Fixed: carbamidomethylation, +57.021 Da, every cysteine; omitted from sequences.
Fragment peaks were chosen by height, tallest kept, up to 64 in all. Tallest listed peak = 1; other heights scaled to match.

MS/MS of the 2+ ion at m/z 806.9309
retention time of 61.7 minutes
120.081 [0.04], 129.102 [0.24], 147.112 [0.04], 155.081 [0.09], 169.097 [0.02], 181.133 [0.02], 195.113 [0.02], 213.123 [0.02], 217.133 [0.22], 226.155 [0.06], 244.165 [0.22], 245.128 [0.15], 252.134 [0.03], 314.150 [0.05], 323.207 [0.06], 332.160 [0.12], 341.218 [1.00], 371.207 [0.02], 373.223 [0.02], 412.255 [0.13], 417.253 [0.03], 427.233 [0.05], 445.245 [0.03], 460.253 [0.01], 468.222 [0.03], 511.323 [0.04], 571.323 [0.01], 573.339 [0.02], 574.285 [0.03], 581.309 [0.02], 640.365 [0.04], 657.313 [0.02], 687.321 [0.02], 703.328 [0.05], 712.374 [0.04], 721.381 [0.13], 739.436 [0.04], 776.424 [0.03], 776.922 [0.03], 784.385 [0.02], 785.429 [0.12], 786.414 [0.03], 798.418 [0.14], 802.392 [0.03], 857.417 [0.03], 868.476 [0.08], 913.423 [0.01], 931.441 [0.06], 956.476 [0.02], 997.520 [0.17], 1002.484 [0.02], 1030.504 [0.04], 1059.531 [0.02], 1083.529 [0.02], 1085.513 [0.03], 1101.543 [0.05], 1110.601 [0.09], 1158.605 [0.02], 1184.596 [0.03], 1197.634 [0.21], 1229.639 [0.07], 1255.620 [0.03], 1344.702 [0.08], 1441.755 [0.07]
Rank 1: [Carbamyl]-KPFSIEEVEVAPPK - 99%
PTMs: carbamylation on the N-terminus; Calculated monoisotopic mass: 1611.8508 Da; Explained intensity: 79%; Backbone bonds with an ion: 13 of 13; Observed mass: 1611.847 Da; Residues the ladder does not order: none
Matched peaks:
y3: 341.218
y1-H2O: 129.102
int(PF-CO): 217.133
y2: 244.165
y11: 1197.634
y9: 997.520
int(PF): 245.128
precursor-NH3(2+): 798.418
y4: 412.255
y13(2+): 721.381
int(PFS): 332.160
y10: 1110.601
y12: 1344.702
y8: 868.476
y13: 1441.755
y2-H2O: 226.155
y3-H2O: 323.207
int(PFSIEE): 703.328
int(PFS-H2O): 314.150
y1: 147.112
y7: 739.436
y13-H2O(2+): 712.374
y6: 640.365
y5: 511.323
Imm-F: 120.081
int(PFSIE): 574.285
b9-NH3: 1085.513
b2-NH3: 252.134
int(PFSI): 445.245
b11-NH3: 1255.620
int(AP): 169.097
int(PP): 195.113
b8-NH3: 956.476

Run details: Sample from Homo sapiens. Conditions of this sample: material: liver tissue; method: LC-MS/MS, Q Exactive HF. Proteolytic enzyme: trypsin. How were the ions fragmented? By HCD.